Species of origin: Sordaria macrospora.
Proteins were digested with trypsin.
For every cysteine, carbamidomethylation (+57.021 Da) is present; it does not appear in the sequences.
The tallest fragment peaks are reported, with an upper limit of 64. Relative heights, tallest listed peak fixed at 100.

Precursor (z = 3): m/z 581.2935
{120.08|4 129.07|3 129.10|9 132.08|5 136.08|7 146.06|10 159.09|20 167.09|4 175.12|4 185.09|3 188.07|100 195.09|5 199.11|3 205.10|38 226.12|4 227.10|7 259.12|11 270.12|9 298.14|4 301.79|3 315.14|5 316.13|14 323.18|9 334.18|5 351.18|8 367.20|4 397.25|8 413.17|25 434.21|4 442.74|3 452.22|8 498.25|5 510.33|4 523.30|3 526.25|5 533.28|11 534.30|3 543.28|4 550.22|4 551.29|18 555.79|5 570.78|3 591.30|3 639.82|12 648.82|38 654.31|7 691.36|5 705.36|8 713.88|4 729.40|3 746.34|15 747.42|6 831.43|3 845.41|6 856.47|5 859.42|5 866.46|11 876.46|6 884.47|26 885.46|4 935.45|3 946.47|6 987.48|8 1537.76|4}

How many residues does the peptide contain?
Length: 16 residues.

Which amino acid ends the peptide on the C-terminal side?
That is tryptophan (W).

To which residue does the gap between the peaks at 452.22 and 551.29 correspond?
The step is 99.07; valine (V) has residue mass 99.07 and matches it.

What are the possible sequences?
GVGHTVPVHPEADLQW
Match confidence: 99%

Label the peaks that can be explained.
a2 = 129.10, immonium W = 159.09, int(GH-CO) = 167.09, int(GH) = 195.09, int(PE-CO) = 199.11, y1 = 205.10, int(PE) = 227.10, int(PEA) = 298.14, y2-H2O = 315.14, y2-NH3 = 316.13, a4 = 323.18, int(PVH) = 334.18, b4 = 351.18, int(TVPV) = 397.25, int(PEAD) = 413.17, b5-H2O = 434.21, b9^2 = 442.74, b5 = 452.22, a6 = 523.30, int(PEADL) = 526.25, b6-H2O = 533.28, b6 = 551.29, b11^2 = 555.79, b12^2 = 591.30, b13-H2O^2 = 639.82, b13^2 = 648.82, int(PEADLQ) = 654.31, b14^2 = 705.36, b8-H2O = 729.40, a9 = 856.47, b9-H2O = 866.46, b9 = 884.47, b15 = 1537.76

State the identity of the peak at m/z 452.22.
You are looking at b5 at m/z 452.22, which corresponds to the first 5 residues (GVGHT), charge 1+.

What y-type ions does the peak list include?
y1.

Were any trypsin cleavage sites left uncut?
No missed cleavages.